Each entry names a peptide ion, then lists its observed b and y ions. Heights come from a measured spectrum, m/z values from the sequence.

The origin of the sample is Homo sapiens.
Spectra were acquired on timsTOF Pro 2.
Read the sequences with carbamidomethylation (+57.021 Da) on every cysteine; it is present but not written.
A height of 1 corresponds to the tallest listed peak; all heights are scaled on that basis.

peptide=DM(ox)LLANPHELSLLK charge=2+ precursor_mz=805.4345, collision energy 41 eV
260.197;0.08 = y2
263.070;0.65 = b2
373.281;0.08 = y3
376.154;1.00 = b3
460.313;0.40 = y4
489.238;0.48 = b4
560.275;0.25 = b5
573.397;0.19 = y5
674.318;0.14 = b6
702.440;0.24 = y6
839.499;0.05 = y7
908.429;0.19 = b8
936.551;0.49 = y8
1037.472;0.04 = b9
1050.594;0.15 = y9
1121.631;0.25 = y10
1150.556;0.04 = b10
1234.715;0.12 = y11
1347.799;0.04 = y12

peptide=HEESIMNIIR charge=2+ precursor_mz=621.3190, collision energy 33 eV
267.109;0.22 = b2
288.203;1.00 = y2
396.151;0.41 = b3
515.330;0.44 = y4
596.267;0.74 = b5
646.370;0.46 = y5
727.308;0.44 = b6
759.455;0.12 = y6
841.351;0.49 = b7
846.487;0.27 = y7
975.529;0.41 = y8
1104.572;0.11 = y9

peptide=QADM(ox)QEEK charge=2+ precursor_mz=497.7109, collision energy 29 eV
405.198;0.27 = y3
462.165;0.73 = b4
533.257;0.64 = y4
680.292;0.81 = y5
795.319;1.00 = y6
866.356;0.73 = y7

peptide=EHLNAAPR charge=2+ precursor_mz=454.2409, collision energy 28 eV
267.109;0.25 = b2
272.172;0.26 = y2
343.209;0.34 = y3
380.193;0.19 = b3
414.246;0.64 = y4
494.236;0.26 = b4
528.289;0.64 = y5
636.310;0.16 = b6
641.373;1.00 = y6
778.432;0.28 = y7

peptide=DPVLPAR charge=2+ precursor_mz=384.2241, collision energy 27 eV
246.156;0.54 = y2
312.155;0.56 = b3
343.209;0.23 = y3
425.239;0.49 = b4
456.293;1.00 = y4
555.361;0.70 = y5
652.414;0.23 = y6

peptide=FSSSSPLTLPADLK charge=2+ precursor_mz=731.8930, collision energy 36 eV
235.108;0.29 = b2
322.140;0.19 = b3
446.261;0.09 = y4
496.204;0.07 = b5
543.314;1.00 = y5
656.398;0.35 = y6
757.445;0.23 = y7
870.529;0.15 = y8
920.472;0.18 = b9
967.582;0.08 = y9
1054.614;0.07 = y10
1088.562;0.19 = b11
1141.646;0.08 = y11
1228.678;0.07 = y12

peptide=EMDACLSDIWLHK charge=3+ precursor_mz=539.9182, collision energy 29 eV
284.172;0.27 = y2
397.256;0.58 = y3
583.335;0.13 = y4
586.300;1.00 = y9++
621.819;0.50 = y10++
679.332;0.58 = y11++
696.419;0.12 = y5
811.446;0.62 = y6
898.478;0.14 = y7

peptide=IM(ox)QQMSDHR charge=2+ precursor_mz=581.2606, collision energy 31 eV
261.127;0.30 = b2
312.178;0.60 = y2
389.185;0.45 = b3
427.205;0.26 = y3
514.237;0.42 = y4
517.244;0.43 = b4
645.277;1.00 = y5
773.336;0.48 = y6
901.394;0.68 = y7